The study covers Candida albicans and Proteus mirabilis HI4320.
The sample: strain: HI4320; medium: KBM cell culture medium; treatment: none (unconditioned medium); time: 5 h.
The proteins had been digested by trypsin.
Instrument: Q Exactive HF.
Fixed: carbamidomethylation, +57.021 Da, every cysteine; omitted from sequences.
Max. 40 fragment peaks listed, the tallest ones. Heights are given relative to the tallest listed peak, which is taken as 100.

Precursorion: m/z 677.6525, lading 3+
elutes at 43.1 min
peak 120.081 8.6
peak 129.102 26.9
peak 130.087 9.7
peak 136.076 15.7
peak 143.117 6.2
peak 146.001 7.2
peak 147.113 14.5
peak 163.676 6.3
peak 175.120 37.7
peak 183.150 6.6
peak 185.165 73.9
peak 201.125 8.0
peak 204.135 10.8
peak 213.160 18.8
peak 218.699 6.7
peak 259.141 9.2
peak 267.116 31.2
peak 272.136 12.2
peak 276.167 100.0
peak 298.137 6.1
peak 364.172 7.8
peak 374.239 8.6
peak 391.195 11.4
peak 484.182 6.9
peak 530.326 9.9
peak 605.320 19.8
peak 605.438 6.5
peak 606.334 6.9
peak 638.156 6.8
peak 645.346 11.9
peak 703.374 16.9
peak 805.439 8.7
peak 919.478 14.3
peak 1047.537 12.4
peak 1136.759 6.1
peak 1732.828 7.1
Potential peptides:
* VIEEM(ox)DNHQNSLTLDTR (high, 99%)
Calculated mass: 2029.9375 Da
Precursor error: -0.9 ppm
Explained intensity: 54%
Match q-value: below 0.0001
Taxon: Proteus mirabilis
Observed mass: 2029.936 Da
Residues whose order the peaks leave open: V1-I2, E3-H8, S11-L12, T13-L14
Identified fragments:
peak 120.081 8.6 [unassigned]
peak 129.102 26.9 [unassigned]
peak 130.087 9.7 [unassigned]
peak 136.076 15.7 [unassigned]
peak 143.117 6.2 [unassigned]
peak 146.001 7.2 [unassigned]
peak 147.113 14.5 [unassigned]
peak 163.676 6.3 [unassigned]
peak 175.120 37.7 [y1]
peak 183.150 6.6 [unassigned]
peak 185.165 73.9 [a2]
peak 201.125 8.0 [internal SL]
peak 204.135 10.8 [unassigned]
peak 213.160 18.8 [b2]
peak 218.699 6.7 [unassigned]
peak 259.141 9.2 [y2-17]
peak 267.116 31.2 [unassigned]
peak 272.136 12.2 [unassigned]
peak 276.167 100.0 [y2]
peak 298.137 6.1 [unassigned]
peak 364.172 7.8 [unassigned]
peak 374.239 8.6 [unassigned]
peak 391.195 11.4 [y3]
peak 484.182 6.9 [unassigned]
peak 530.326 9.9 [unassigned]
peak 605.320 19.8 [y5]
peak 605.438 6.5 [unassigned]
peak 606.334 6.9 [unassigned]
peak 638.156 6.8 [unassigned]
peak 645.346 11.9 [unassigned]
peak 703.374 16.9 [unassigned]
peak 805.439 8.7 [y7]
peak 919.478 14.3 [y8]
peak 1047.537 12.4 [y9]
peak 1136.759 6.1 [unassigned]
peak 1732.828 7.1 [unassigned]